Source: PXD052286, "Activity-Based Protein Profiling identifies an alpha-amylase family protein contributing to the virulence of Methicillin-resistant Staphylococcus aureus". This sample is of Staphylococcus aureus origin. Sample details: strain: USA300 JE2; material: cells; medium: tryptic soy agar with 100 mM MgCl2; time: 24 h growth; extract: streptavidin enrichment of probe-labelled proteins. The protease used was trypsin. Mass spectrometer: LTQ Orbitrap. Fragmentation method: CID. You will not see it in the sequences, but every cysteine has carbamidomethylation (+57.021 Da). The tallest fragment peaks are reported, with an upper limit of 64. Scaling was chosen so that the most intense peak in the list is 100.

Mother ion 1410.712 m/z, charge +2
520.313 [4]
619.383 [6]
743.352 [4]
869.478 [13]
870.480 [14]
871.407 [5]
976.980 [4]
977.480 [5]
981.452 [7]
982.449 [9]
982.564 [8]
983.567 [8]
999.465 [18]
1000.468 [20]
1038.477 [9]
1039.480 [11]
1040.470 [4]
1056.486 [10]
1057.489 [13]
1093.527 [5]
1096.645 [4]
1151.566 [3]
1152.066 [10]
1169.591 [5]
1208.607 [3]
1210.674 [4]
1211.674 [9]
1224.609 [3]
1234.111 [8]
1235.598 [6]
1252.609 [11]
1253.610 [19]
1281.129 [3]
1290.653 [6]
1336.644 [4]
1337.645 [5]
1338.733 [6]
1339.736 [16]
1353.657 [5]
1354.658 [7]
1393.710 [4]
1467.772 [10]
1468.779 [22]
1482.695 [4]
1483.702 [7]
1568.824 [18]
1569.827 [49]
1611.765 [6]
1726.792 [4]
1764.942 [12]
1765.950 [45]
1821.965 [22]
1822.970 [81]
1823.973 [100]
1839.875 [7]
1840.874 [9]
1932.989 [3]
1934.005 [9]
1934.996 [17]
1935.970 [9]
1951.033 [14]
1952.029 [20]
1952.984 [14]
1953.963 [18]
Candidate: ELLEEEQQGPVTEQDIISYVLYPK, probability 99%
Chemical formula: C127H198N28O44
Theoretical neutral mass: 2819.4117 Da
Share of listed intensity explained: 29%
Backbone bonds with an ion: 12 of 23
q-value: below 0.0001
Protein: Pyruvate carboxylase (pycA, A0A0H3JRU9)
Residues whose order the peaks leave open: E1-E6, P10-V11, D15-I16, S18-Y19, L21-K24
Interpreted peaks: 520.31: y4 | 619.38: y5 | 869.48: y7 | 982.56: y8 | 1210.67: y10 | 1338.73: y11 | 1467.77: y12 | 1568.82: y13 | 1764.94: y15 | 1821.97: y16 | 743.35: b6 | 871.41: b7 | 999.47: b8 | 1056.49: b9 | 1252.61: b11 | 1353.66: b12 | 1482.70: b13 | 1932.99: y17-NH3 | 1281.13: y22-NH3(2+) | 981.45: b8-H2O | 1038.48: b9-H2O | 1224.61: a11 | 870.48: y7 iso1 | 983.57: y8 iso1 | 1000.47: b8 iso1 | 1354.66: b12 iso1 | 1483.70: b13 iso1